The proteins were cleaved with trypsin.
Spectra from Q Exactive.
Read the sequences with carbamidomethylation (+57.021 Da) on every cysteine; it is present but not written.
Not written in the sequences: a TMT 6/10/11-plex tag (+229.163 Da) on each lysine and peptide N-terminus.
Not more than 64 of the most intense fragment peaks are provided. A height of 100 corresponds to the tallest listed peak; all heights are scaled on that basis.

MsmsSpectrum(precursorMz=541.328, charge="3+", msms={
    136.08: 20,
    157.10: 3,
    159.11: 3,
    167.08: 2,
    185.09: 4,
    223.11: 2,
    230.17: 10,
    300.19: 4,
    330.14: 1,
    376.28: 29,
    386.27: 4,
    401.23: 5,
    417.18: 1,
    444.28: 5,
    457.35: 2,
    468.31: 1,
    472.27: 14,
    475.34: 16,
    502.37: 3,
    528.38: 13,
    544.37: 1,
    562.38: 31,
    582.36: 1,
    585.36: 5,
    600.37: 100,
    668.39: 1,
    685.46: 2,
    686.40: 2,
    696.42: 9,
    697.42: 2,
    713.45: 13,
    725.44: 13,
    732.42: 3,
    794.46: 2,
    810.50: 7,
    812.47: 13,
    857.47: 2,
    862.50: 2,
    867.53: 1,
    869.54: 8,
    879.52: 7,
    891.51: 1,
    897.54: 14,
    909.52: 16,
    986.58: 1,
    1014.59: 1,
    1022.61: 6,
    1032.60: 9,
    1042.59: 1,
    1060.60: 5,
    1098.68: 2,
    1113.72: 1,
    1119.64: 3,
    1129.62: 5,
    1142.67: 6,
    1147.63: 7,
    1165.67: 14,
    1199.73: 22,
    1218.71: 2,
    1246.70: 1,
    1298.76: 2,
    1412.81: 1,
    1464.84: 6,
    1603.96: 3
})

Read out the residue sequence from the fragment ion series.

The uncharged mass of the precursor at m/z 541.328 (3+) is 1620.962 Da.

y-ion series, C-terminus onward, starting at 19.018 (water plus a proton):
y1 376.28: +357.26 = K(+229.16)
y2 475.34: +99.06 = V
y3 562.38: +87.04 = S
y4 725.44: +163.06 = Y
y5 812.47: +87.03 = S
y6 909.52: +97.05 = P
y7 1022.61: +113.09 = L/I
Delta (MH+ - last y): 599.36 = a stretch of undetermined residues

b ladder, starting at 1.007 for a proton, read from the N-terminus:
b1 386.27: +385.26 = R with the terminal +229.16
b3 600.37: +214.10 = possibly D + V (order not shown)
b4 713.45: +113.08 = L/I
b5 810.50: +97.05 = P
b6 897.54: +87.04 = S
b7 1060.60: +163.06 = Y
b8 1147.63: +87.03 = S
b9 1246.70: +99.07 = V
Step from the last b ion to MH+ less water: 357.26 = K(+229.16)

Reading, N- to C-terminus: R[gap 214.10]LPSYSVK (unresolved stretches are given as masses). Leu and Ile weigh the same, so both are written L.

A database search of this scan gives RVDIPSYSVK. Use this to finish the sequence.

The gap of 214.10 is VD, calculated 214.095.
The peptide's calculated mass is 1620.960 Da.

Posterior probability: 0.99
Ions assigned:
| m/z | ion |
|---|---|
| 376.28 | y1 |
| 475.34 | y2 |
| 562.38 | y3 |
| 725.44 | y4 |
| 812.47 | y5 |
| 909.52 | y6 |
| 1022.61 | y7 |
| 386.27 | b1 |
| 600.37 | b3 |
| 713.45 | b4 |
| 810.50 | b5 |
| 897.54 | b6 |
| 1060.60 | b7 |
| 1147.63 | b8 |
| 1246.70 | b9 |
| 544.37 | y3-H2O |
| 794.46 | y5-H2O |
| 891.51 | y6-H2O |
| 468.31 | b2-NH3 |
| 582.36 | b3-H2O |
| 696.42 | b4-NH3 |
| 879.52 | b6-H2O |
| 1042.59 | b7-H2O |
| 1129.62 | b8-H2O |
| 457.35 | a2 |
| 685.46 | a4 |
| 869.54 | a6 |
| 1032.60 | a7 |
| 1119.64 | a8 |
| 1218.71 | a9 |
| 157.10 | internal-PS-CO |
| 167.08 | internal-PS-H2O |
| 185.09 | internal-PS |
| 136.08 | imm. Y |
| 230.17 | whole tag |